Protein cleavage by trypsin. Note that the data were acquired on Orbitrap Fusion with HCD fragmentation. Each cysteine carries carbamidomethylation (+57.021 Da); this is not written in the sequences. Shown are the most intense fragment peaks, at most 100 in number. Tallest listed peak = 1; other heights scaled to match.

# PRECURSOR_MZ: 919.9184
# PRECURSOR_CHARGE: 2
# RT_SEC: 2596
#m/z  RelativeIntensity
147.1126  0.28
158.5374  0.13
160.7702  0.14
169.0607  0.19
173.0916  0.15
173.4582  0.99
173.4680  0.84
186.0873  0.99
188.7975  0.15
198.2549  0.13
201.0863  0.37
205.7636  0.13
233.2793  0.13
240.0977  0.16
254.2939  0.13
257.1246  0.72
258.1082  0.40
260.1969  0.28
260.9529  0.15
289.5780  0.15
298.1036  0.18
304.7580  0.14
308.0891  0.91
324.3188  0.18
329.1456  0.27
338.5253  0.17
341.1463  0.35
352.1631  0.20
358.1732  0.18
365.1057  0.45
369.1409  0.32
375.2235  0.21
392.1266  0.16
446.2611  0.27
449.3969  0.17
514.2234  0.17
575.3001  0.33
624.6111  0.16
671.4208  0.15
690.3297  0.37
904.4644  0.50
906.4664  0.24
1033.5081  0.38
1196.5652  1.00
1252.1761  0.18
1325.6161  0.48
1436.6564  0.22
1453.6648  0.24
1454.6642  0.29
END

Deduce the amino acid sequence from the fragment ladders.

Precursor: m/z 919.9184; charge: 2+; neutral mass: 1837.822 Da.

y ions in order from the C-terminus, measured from water plus a proton (19.018):
y1 147.1126: +128.0948 = K
y2 260.1969: +113.0843 = L/I
y3 375.2235: +115.0266 = D
y4 446.2611: +71.0376 = A
y5 575.3001: +129.0390 = E
y6 690.3297: +115.0296 = D
y8 904.4644: +214.1347 = tentatively L/I + T, order unknown
y9 1033.5081: +129.0437 = E
y10 1196.5652: +163.0571 = Y
y11 1325.6161: +129.0509 = E
y12 1453.6648: +128.0487 = Q
Difference between MH+ and the last y ion: 385.16 = a gap, not read here

From a start of one proton (1.007), the b ions read from the N-terminal end:
b2 186.0873: +185.0800 = tentatively A + N, or G + Q, order unknown
b3 257.1246: +71.0373 = A
b5 514.2234: +257.0988 = tentatively A + W, or C(+57.02) + P, or E + Q, order unknown

Joining the ladders at b 257.1246 and y 1453.6648: 129.05 = E

Result: [185.0800]AEQEYE[214.1347]DEADLK, incomplete where a mass is shown. L = Leu or Ile.

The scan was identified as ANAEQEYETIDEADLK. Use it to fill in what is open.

185.0800: AN, 185.080 by calculation
214.1347: TI, 214.132 by calculation
The whole peptide comes to 1837.822 Da, against 1837.822 measured.

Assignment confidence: high, 99%
Explained peaks: 147.1126 (y1) | 169.0607 (b2-NH3) | 173.0916 (internal-AE-CO) | 186.0873 (b2) | 201.0863 (internal-AE) | 240.0977 (b3-NH3) | 257.1246 (b3) | 258.1082 (internal-EQ) | 260.1969 (y2) | 329.1456 (internal-AEQ) | 369.1409 (b4-NH3) | 375.2235 (y3) | 446.2611 (y4) | 514.2234 (b5) | 575.3001 (y5) | 690.3297 (y6) | 904.4644 (y8) | 1033.5081 (y9) | 1196.5652 (y10) | 1325.6161 (y11) | 1436.6564 (y12-NH3) | 1453.6648 (y12) | 1454.6642 (y12 isotope)